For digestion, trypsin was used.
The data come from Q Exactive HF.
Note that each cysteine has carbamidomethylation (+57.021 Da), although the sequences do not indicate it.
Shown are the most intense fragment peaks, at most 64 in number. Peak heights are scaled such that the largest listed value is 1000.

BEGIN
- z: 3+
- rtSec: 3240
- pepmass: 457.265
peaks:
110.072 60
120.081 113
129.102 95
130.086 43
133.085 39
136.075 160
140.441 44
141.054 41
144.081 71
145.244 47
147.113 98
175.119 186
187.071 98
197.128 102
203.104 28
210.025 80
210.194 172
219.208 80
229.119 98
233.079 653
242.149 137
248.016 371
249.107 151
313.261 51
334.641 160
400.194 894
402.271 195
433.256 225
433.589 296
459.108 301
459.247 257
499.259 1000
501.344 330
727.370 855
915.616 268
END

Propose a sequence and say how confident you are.
RQDVLDAAVAALK, probability 99%

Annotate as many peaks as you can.
129.102 y1-H2O, 130.086 y1-NH3, 147.113 y1, 187.071 internal DA, 229.119 internal LD, 242.149 internal AAV, 400.194 b3, 402.271 y4, 499.259 b4, 501.344 y5, 727.370 b6

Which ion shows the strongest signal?
m/z 499.259 is labelled b4, which refers to the first 4 residues (RQDV), charge 1+.

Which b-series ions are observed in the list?
b3, b4 and b6.